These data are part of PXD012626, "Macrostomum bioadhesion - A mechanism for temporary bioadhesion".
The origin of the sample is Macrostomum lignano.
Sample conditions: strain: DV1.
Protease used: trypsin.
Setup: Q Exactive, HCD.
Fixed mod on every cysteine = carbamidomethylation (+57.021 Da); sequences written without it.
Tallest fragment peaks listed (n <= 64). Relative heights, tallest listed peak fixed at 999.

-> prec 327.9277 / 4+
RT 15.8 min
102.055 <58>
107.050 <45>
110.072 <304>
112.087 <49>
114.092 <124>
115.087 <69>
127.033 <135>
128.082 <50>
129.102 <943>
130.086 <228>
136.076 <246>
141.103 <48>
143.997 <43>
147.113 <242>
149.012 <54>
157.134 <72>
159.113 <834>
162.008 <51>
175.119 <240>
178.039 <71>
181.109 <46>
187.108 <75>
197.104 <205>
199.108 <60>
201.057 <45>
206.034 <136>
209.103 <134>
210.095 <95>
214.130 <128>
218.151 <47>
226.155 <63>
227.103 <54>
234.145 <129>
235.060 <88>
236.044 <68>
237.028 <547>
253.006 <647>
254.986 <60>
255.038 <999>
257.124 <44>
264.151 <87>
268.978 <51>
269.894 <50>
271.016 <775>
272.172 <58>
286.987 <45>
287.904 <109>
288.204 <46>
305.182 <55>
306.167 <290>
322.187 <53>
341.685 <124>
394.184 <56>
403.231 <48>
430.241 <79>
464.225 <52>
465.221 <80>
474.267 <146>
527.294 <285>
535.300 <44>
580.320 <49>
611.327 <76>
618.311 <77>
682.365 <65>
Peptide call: GRYSVKPESASK - high, 90%
Modified residues: none
Mass error: -1.3 ppm
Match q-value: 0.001
Neutral mass: 1307.682 Da
Marked peaks: 102.055: immonium E | 112.087: immonium R-NH3 | 129.102: y(1)-H2O | 130.086: y(1)-NH3 | 136.076: immonium Y | 147.113: y(1) | 197.104: b(2)-NH3 | 214.130: b(2) | 234.145: y(2) | 305.182: y(3) | 464.225: b(4) | 618.311: y(6)